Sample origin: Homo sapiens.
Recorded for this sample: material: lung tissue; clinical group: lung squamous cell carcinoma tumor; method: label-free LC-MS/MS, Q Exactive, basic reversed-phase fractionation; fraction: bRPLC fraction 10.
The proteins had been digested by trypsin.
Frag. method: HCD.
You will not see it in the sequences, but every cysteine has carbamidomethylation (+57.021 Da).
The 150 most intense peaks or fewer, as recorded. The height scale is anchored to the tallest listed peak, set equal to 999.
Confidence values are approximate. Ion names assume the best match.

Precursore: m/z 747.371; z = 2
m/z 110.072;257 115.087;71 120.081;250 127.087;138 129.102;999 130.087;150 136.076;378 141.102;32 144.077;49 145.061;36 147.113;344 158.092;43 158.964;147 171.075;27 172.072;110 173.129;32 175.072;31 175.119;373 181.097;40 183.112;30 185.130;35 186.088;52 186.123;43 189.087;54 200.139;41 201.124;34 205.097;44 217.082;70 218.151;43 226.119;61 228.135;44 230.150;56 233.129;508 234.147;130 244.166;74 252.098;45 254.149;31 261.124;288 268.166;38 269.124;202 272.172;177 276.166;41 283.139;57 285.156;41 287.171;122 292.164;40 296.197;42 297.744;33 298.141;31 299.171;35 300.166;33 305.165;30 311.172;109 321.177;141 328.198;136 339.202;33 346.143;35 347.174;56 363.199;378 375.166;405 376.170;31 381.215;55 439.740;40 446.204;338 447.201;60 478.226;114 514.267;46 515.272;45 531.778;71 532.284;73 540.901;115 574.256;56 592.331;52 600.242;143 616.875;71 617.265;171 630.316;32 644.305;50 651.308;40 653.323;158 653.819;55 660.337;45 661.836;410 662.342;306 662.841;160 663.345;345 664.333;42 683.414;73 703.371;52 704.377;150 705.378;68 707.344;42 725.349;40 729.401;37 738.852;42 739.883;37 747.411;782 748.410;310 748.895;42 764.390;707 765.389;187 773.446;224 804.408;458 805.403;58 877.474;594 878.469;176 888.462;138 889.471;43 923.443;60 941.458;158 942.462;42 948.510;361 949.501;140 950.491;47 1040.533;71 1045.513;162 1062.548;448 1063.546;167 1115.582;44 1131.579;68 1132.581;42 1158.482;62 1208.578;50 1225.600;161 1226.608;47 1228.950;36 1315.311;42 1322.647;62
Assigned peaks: 175.119 = y1+; 276.166 = y2+; 363.199 = y3+; 478.226 = y4+; 663.345 = y6+; 764.390 = y7+; 877.474 = y8+; 948.510 = y9+; 1062.548 = y10+; 531.778 = y10++; 1225.600 = y11+; 661.836 = y12++; 172.072 = b2+; 269.124 = b3+; 617.265 = b6+; 158.092 = y1-NH3+; 1045.513 = y10-NH3+; 1208.578 = y11-NH3+; 653.323 = y12-NH3++; 600.242 = b6-NH3+; 651.308 = b13-H2O++; 144.077 = a2+; 738.852 = precursor-NH3++; 287.171 = int. TGK; 299.171 = int. NAL; 375.166 = int. PYN; 446.204 = int. APYN; 660.337 = int. PYNALT; 136.076 = imm(Y); 376.170 = int. PYN isotope; 532.284 = y10++ isotope; 653.819 = y12-NH3++ isotope; 662.342 = y12++ isotope; 662.841 = y12++ 2nd isotope; 765.389 = y7+ isotope; 878.469 = y8+ isotope; 1063.546 = y10+ isotope; 1226.608 = y11+ isotope
Proposed sequence: [Carbamyl]-GAPYNALTGKDSTR
Confidence in the match: 99%
Source protein: Neudesin (NENF, Q9UMX5)
Protein positions: 85-98
Precursor neutral mass: 1492.727 Da
Order not fixed by the main ion series: G1-A2, G9-K10